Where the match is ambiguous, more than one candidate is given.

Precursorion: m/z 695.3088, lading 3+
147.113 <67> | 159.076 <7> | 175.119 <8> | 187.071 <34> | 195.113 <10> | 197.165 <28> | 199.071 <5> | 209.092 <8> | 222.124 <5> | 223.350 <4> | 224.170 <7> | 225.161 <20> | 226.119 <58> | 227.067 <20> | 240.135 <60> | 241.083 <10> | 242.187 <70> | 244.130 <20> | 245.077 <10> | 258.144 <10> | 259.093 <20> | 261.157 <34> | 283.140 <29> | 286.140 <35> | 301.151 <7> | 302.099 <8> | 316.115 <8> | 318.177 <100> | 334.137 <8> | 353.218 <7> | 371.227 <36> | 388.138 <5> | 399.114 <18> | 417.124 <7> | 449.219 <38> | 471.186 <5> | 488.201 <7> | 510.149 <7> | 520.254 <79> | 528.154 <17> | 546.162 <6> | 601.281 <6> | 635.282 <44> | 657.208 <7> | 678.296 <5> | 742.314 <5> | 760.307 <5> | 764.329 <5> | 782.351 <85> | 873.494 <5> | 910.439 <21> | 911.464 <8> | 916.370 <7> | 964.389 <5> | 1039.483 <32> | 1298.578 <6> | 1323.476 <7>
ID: LKEDDGEEEEKFDAMGNK
Confidence in the match: 99%
Runners-up: none
Elemental formula: C86H134N22O36S | Calculated monoisotopic mass: 2082.9052 Da | Explained intensity: 74% | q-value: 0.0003 | From protein: Elongation factor 3 (SMACR_03040, A0A8S8ZNZ7) | Position in protein: 1000-1017 | Residues the ladder does not order: L1-K2, G6-E9
Explained peaks:
y1 147.113
y2 261.157
y3 318.177
y4 449.219
y5 520.254
y6 635.282
y7 782.351
y8 910.439
y9 1039.483
y13 2+ 742.314
b2 242.187
b3 371.227
b5 601.281
b5 2+ 301.151
y2-NH3 244.130
y7-H2O 764.329
b2-NH3 225.161
b3-H2O 353.218
internal GE-CO 159.076
internal GE 187.071
internal ED-H2O 227.067
internal KE-H2O 240.135
internal EE-H2O 241.083
internal ED 245.077
internal KE 258.144
internal EE 259.093
internal DGE 302.099
internal GEE 316.115
internal FDA 334.137
internal EEE 388.138
internal EDDG 417.124
internal KEDD 488.201

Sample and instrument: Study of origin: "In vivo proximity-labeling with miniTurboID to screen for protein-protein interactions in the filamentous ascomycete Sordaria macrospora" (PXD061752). Organism of origin: Sordaria macrospora. Sample details: material: mycelium, biotin affinity-enriched proteins; medium: Biomalt maize medium. The digestion used trypsin. The instrument was Q Exactive HF. Charge deconvolution was applied to those fragments whose charge was readable.